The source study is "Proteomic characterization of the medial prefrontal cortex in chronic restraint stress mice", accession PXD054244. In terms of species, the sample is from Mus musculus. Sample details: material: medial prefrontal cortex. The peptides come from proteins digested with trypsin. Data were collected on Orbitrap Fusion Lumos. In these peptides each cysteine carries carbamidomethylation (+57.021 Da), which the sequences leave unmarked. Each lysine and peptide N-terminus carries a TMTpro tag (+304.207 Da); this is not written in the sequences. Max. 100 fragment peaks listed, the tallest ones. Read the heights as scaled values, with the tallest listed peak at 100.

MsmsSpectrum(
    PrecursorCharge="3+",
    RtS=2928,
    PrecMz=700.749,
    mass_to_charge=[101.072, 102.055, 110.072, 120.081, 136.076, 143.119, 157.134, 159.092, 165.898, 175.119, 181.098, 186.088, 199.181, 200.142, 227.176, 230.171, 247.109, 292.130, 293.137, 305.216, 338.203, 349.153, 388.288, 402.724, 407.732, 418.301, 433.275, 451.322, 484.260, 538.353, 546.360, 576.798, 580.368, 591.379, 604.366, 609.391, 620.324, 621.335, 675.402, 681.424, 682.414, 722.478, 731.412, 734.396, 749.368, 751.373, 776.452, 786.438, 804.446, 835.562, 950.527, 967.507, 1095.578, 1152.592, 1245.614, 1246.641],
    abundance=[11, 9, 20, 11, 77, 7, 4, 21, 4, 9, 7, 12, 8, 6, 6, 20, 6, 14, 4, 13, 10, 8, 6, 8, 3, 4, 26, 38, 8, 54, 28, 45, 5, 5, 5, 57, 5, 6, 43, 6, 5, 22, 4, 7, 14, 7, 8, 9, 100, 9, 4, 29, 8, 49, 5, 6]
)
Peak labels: y1 +K at 451.32, y2 +S at 538.35, y3 +A at 609.39, y4 +L at 722.48, y5 +L at 835.56, b1 +Q at 433.28, b2 +L at 546.36, b3 +E at 675.40, b4 +E at 804.45, b5 +Y at 967.51, b6 +Q at 1095.58, b7 +G at 1152.59, y3-H2O at 591.38, b4-H2O at 786.44, a4 at 776.45, QG internal at 186.09, IL-CO internal at 199.18, IL internal at 227.18, YQ internal at 292.13, YQG internal at 349.15, immonium Q at 101.07, immonium E at 102.06, immonium Y at 136.08, whole tag at 305.22
Ranked matches:
  QLEEYQGILLASK - 99%
PTMs: only the fixed ones; Molecular formula: C83[13C]14H160N18[15N]4O28; Theoretical neutral mass: 2099.2124 Da; Bonds covered: 12 of 12; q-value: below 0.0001; Protein: Protein phosphatase Slingshot homolog 2 (Ssh2, Q5SW75); Location: 438-450; Taxon: Mus musculus; Measured neutral mass: 2099.225 Da; Residues whose order the peaks leave open: none